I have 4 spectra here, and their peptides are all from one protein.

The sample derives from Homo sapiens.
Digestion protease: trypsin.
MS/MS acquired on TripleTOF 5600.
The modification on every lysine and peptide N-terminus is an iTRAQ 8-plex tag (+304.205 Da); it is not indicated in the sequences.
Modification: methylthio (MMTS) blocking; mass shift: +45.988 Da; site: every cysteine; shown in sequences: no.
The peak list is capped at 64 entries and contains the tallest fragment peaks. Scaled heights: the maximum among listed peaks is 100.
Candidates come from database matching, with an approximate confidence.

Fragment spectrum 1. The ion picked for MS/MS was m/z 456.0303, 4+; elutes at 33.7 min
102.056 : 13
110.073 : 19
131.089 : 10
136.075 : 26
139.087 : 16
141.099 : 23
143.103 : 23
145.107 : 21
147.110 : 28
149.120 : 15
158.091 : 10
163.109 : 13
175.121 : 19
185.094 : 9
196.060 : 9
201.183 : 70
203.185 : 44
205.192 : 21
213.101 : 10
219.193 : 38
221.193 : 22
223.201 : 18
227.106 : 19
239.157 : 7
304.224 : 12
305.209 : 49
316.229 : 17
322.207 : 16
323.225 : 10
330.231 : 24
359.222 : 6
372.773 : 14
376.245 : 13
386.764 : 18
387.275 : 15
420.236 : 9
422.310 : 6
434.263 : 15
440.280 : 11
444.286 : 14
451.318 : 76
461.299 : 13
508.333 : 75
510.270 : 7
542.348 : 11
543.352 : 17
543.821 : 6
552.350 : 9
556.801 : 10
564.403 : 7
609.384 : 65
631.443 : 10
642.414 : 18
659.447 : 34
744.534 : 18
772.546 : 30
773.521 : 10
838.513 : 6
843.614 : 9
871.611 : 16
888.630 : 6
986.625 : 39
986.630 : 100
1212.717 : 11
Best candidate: RVVIVDPETGK
Certainty: 99%
Annotated peaks: 451.318 = y1, 508.333 = y2, 609.384 = y3, 659.447 = b3, 330.231 = b3 2+, 772.546 = b4, 386.764 = b4 2+, 871.611 = b5, 986.630 = b6, 542.348 = b7 2+, 1212.717 = b8, 543.352 = b2-NH3, 642.414 = b3-NH3, 631.443 = a3, 744.534 = a4, 102.056 = immonium E

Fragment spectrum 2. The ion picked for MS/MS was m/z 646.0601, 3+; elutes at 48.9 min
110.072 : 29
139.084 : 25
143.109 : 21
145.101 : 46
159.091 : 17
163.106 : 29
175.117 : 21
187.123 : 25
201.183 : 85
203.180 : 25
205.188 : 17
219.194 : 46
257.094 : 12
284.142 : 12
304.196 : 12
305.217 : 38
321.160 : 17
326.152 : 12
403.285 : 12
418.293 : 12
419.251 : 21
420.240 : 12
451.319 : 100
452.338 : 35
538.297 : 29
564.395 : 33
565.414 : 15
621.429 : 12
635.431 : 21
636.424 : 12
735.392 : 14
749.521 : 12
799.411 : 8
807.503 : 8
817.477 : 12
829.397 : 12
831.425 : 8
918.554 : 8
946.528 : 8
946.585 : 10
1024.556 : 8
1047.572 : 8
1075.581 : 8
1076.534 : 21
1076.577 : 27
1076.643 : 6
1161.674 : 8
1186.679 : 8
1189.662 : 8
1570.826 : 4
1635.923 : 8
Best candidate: RQVEEEILALK
Certainty: 99%
Annotated peaks: 451.319 = y1, 564.395 = y2, 635.431 = y3, 817.477 = b4, 946.528 = b5, 1075.581 = b6, 538.297 = b6 2+, 1047.572 = a6

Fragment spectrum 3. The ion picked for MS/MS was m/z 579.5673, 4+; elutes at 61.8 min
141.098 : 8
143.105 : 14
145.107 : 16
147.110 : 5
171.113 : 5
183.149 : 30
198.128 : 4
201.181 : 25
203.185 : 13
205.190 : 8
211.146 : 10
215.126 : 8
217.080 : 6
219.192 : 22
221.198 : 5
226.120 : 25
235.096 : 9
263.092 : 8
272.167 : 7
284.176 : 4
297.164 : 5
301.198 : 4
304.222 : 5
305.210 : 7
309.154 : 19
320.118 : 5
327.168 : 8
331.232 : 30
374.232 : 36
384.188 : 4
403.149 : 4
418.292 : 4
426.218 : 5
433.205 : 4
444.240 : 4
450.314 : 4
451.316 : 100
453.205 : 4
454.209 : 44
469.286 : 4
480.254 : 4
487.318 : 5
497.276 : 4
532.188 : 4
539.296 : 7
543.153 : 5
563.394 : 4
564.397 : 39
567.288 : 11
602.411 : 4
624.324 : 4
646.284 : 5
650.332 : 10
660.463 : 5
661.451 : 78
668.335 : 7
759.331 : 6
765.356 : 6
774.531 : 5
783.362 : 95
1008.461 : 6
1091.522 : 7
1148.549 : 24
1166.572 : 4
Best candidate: CITDPQTGLCLLPLK
Certainty: 99%
Annotated peaks: 451.316 = y1, 564.397 = y2, 661.451 = y3, 331.232 = y3 2+, 774.531 = y4, 454.209 = b1, 567.288 = b2, 668.335 = b3, 783.362 = b4, 1008.461 = b6, 650.332 = b3-H2O, 765.356 = b4-H2O, 1091.522 = b7-H2O, 426.218 = a1, 539.296 = a2, 217.080 = int(TD), 384.188 = int(PQTG), 305.210 = intact tag

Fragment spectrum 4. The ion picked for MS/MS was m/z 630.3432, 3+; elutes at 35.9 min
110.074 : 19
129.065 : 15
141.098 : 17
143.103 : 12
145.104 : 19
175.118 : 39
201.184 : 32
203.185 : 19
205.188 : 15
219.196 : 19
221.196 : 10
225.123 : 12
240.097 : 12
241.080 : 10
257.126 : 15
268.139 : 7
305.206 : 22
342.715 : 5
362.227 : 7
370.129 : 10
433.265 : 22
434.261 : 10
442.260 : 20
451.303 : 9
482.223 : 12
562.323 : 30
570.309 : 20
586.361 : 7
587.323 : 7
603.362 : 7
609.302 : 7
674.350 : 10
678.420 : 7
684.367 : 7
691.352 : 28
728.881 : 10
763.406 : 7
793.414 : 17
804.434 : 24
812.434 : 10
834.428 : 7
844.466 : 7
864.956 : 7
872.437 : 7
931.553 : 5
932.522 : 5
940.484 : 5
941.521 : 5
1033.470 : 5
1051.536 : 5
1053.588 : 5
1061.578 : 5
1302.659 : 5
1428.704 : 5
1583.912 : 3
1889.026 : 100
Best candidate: QEELQQLEQQRR
Certainty: 99%
Annotated peaks: 175.118 = y1, 587.323 = y4, 728.881 = y11 2+, 433.265 = b1, 562.323 = b2, 691.352 = b3, 804.434 = b4, 1302.659 = b8, 442.260 = y3-NH3, 570.309 = y4-NH3, 812.434 = y6-NH3, 940.484 = y7-NH3

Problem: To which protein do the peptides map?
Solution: Plectin (PLEC, Q15149).